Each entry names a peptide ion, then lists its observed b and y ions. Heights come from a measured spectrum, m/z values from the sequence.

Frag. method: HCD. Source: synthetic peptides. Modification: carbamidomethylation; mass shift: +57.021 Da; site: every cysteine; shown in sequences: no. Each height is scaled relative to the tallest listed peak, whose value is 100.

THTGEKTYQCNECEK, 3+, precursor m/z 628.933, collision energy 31
1) 147.113 ... 13 <y1>
2) 239.114 ... 100 <b2>
3) 276.155 ... 6 <y2>
4) 340.162 ... 12 <b3>
5) 436.186 ... 14 <y3>
6) 526.226 ... 5 <b5>
7) 603.764 ... 5 <b10^2>
8) 679.272 ... 8 <y5>
9) 680.287 ... 10 <y10^2>
10) 725.307 ... 7 <b12^2>
11) 773.319 ... 30 <y12^2>
12) 823.843 ... 79 <y13^2>
13) 839.302 ... 19 <y6>
14) 967.361 ... 9 <y7>
15) 1130.424 ... 8 <y8>
16) 1231.472 ... 9 <y9>

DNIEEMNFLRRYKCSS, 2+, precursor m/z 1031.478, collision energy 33
1) 230.077 ... 40 <b2>
2) 343.161 ... 12 <b3>
3) 353.113 ... 5 <y3>
4) 472.204 ... 8 <b4>
5) 481.208 ... 6 <y4>
6) 601.246 ... 6 <b5>
7) 665.838 ... 2 <y10^2>
8) 709.846 ... 7 <b11^2>
9) 731.358 ... 23 <y11^2>
10) 791.378 ... 2 <b12^2>
11) 795.879 ... 29 <y12^2>
12) 800.372 ... 9 <y6>
13) 855.425 ... 15 <b13^2>
14) 860.401 ... 4 <y13^2>
15) 916.943 ... 6 <y14^2>
16) 935.440 ... 3 <b14^2>
17) 973.964 ... 100 <y15^2>
18) 978.956 ... 4 <b15^2>
19) 993.398 ... 4 <b8>

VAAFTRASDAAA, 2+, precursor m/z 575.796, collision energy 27
1) 161.092 ... 54 <y2>
2) 171.113 ... 100 <b2>
3) 232.129 ... 4 <y3>
4) 242.150 ... 40 <b3>
5) 389.218 ... 5 <b4>
6) 460.235 ... 53 <b9^2>
7) 495.754 ... 51 <b10^2>
8) 505.225 ... 3 <y6>
9) 526.262 ... 5 <y11^2>
10) 531.272 ... 10 <b11^2>
11) 646.367 ... 6 <b6>
12) 661.326 ... 8 <y7>
13) 717.404 ... 5 <b7>
14) 762.374 ... 33 <y8>
15) 804.436 ... 8 <b8>
16) 909.442 ... 40 <y9>
17) 919.463 ... 39 <b9>
18) 980.480 ... 81 <y10>
19) 990.500 ... 80 <b10>
20) 1051.517 ... 26 <y11>
21) 1061.537 ... 11 <b11>